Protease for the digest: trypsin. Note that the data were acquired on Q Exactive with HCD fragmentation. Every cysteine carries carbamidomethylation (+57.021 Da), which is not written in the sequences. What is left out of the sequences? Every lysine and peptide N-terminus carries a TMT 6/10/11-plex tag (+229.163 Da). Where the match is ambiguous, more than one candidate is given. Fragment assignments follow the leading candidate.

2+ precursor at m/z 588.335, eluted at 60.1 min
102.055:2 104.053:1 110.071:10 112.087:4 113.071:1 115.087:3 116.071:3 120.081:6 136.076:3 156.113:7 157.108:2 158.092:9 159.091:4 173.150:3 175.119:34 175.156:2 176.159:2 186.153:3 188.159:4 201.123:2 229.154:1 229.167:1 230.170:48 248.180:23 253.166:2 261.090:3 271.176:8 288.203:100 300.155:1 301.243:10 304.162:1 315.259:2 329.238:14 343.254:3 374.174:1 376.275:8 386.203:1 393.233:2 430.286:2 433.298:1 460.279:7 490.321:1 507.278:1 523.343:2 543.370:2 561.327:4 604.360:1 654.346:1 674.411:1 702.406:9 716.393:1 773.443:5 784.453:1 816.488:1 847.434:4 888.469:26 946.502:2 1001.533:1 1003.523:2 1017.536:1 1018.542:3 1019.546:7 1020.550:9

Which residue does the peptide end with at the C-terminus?
R (arginine).

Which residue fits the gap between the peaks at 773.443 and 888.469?
Observed 115.026, residue mass 115.027, matched to aspartate (D).

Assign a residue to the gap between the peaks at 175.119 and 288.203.
The interval measures 113.084 and matches leucine or isoleucine (L/I), residue mass 113.084.

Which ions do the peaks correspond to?
175.12 → y1 +R
288.20 → y2 +L
716.39 → y6
847.43 → y7 +M
329.24 → b1 +V
460.28 → b2 +M
702.41 → b4 +EI
773.44 → b5 +A
888.47 → b6 +D
157.11 → y1-18
158.09 → y1-17
271.18 → y2-17
386.20 → y3-17
301.24 → a1
561.33 → a3
674.41 → a4
261.09 → int. ME
300.16 → int. IAD
374.17 → int. MEI
102.06 → immonium E
104.05 → immonium M
112.09 → immonium R-17
230.17 → intact tag

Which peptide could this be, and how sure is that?
1) VMEIADLR [99%]

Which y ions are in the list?
y1, y2, y6 and y7.